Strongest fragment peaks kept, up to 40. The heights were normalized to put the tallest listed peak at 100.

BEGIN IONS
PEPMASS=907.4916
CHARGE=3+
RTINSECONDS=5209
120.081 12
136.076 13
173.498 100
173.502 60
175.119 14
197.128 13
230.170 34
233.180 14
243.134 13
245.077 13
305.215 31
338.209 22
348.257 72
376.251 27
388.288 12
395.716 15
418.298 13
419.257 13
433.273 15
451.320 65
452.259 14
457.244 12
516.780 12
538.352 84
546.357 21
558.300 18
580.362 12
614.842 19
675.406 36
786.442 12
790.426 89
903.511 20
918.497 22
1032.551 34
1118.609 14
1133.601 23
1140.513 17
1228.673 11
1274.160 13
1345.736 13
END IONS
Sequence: (+304.21)-AGIEDIETLENLSLDQHSK(+304.21)
How sure: 99%
Not ruled out: n/a
PTMs: a TMTpro tag on the N-terminus and a TMTpro tag on K19 | Chemical formula: C105[13C]14H196N26[15N]4O41 | Monoisotopic mass: 2719.4525 Da | Bonds covered: 14 of 18 | From protein: PDZ domain-containing protein 8 (Pdzd8, D3ZXY2) | Position in protein: 1094-1112 | Species: Rattus norvegicus | Observed mass: 2719.453 Da | Residues whose order the peaks leave open: L9-E10, N11-L12, S13-L14, D15-Q16
Annotation:
b5: 790.43
y2: 538.35
a1: 348.26
y1: 451.32
b4: 675.41
b7: 1032.55
tag ion: 305.22
b1: 376.25
b8: 1133.60
y5: 918.50
y3++: 338.21
b3: 546.36
b6: 903.51
b2: 433.27
y7: 1118.61
int. ED: 245.08
int. IE: 243.13
y9: 1345.74
y4-NH3: 786.44
b9-H2O: 1228.67

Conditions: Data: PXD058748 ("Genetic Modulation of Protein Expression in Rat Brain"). Taxonomy: Rattus norvegicus. Sample conditions: material: whole brain. Proteins were digested with trypsin. MS2 spectra: HCD, acquired on Orbitrap Fusion.